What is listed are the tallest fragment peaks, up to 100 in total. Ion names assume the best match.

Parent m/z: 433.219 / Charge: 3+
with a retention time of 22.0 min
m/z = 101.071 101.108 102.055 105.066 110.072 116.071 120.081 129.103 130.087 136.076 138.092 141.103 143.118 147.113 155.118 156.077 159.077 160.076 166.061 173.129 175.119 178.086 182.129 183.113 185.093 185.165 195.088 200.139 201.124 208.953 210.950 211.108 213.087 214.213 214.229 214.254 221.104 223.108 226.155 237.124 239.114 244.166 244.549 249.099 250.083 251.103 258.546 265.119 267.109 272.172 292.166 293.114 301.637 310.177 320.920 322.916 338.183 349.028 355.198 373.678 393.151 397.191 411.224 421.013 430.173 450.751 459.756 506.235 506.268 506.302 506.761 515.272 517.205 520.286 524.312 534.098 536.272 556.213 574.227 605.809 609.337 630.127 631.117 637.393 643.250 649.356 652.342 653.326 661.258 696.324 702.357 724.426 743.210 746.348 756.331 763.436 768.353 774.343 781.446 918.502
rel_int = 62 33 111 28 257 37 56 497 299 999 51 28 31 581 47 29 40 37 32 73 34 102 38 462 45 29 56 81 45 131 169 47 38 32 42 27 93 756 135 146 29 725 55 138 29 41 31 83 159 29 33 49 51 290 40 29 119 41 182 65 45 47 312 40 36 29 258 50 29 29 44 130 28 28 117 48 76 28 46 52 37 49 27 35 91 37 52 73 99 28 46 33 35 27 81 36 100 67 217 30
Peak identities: 147.113 [y1]; 310.177 [y2]; 411.224 [y3]; 524.312 [y4]; 637.393 [y5]; 724.426 [y6]; 781.446 [y7]; 918.502 [y8]; 459.756 [y8(2+)]; 605.809 [y10(2+)]; 251.103 [b2]; 517.205 [b4]; 574.227 [b5]; 661.258 [b6]; 774.343 [b7]; 129.103 [y1-H2O]; 130.087 [y1-NH3]; 292.166 [y2-H2O]; 506.302 [y4-H2O]; 763.436 [y7-H2O]; 450.751 [y8-H2O(2+)]; 515.272 [y9-H2O(2+)]; 556.213 [b5-H2O]; 643.250 [b6-H2O]; 756.331 [b7-H2O]; 223.108 [a2]; 746.348 [a7]; 173.129 [internal SL-CO]; 183.113 [internal SL-H2O]; 195.088 [internal HG]; 201.124 [internal SL]; 237.124 [internal TY-CO]; 239.114 [internal EH-CO]; 249.099 [internal EH-H2O]; 265.119 [internal TY]; 267.109 [internal EH]; 293.114 [internal YE]; 430.173 [internal YEH]; 101.108 [K immonium]; 102.055 [E immonium]; 110.072 [H immonium]; 136.076 [Y immonium]
ID: SYEHGSLLTYK (very strong)
Molecular formula: C59H88N14O19
Calculated monoisotopic mass: 1296.6350 Da
Bonds covered: 10 of 10

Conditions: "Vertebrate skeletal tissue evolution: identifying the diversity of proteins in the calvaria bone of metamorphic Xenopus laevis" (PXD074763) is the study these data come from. The biological source of the sample is Xenopus laevis. Experimental condition: material: calvaria bone (frontoparietal); time: stage NF60 (metamorphic tadpole). The protease used was trypsin. Instrument used: Q Exactive HF-X. Fragmentation used: HCD.